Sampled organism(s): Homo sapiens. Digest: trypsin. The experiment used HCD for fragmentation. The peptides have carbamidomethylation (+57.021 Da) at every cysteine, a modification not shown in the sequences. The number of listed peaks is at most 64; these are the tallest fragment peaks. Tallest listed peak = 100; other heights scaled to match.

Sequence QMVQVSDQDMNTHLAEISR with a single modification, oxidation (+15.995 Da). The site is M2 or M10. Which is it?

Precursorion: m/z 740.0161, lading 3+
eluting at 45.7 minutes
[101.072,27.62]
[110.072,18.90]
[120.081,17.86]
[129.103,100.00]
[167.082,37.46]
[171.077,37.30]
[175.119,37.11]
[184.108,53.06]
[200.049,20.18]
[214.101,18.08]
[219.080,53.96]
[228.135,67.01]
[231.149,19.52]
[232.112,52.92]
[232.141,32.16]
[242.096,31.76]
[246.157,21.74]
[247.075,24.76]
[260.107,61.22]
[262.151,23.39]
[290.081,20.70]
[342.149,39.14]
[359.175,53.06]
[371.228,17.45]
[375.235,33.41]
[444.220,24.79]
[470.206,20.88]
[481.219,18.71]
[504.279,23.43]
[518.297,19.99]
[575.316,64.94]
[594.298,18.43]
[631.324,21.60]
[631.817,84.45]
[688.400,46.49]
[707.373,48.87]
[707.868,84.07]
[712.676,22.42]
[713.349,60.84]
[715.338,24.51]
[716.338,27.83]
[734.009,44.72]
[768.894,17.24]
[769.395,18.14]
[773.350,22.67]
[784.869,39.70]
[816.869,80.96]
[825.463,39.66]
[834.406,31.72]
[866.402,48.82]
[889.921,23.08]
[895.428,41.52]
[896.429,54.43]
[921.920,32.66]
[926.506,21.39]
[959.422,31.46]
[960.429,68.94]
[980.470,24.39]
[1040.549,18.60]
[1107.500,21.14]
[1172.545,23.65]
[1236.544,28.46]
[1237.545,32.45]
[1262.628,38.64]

There is a fit between b2 at 260.107, b3 at 359.175 and y14++ at 816.869 and M10, and none between b2 at 260.107, b3 at 359.175 and y14++ at 816.869 and M2. site: M10 | peptide: QMVQVSDQDM[Oxidation]NTHLAEISR.

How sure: 0.99
Interpreted peaks:
175.12,y1
262.15,y2
375.24,y3
504.28,y4
575.32,y5
688.40,y6
825.46,y7
926.51,y8
1040.55,y9
594.30,y10++
773.35,y13++
816.87,y14++
866.40,y15++
260.11,b2
359.18,b3
784.87,y14-CH4SO++
834.41,y15-CH4SO++
921.92,y16-NH3++
242.10,b2-H2O
342.15,b3-NH3
470.21,b4-NH3
101.07,a1
232.11,a2
734.01,prec-H2O+++
110.07,immonium H
Looks chimeric with: KIEFPM[Oxidation]PNEEAR (2+), giving y2 246.16, b3 371.23, b4 518.30, y6 715.34, y8 959.42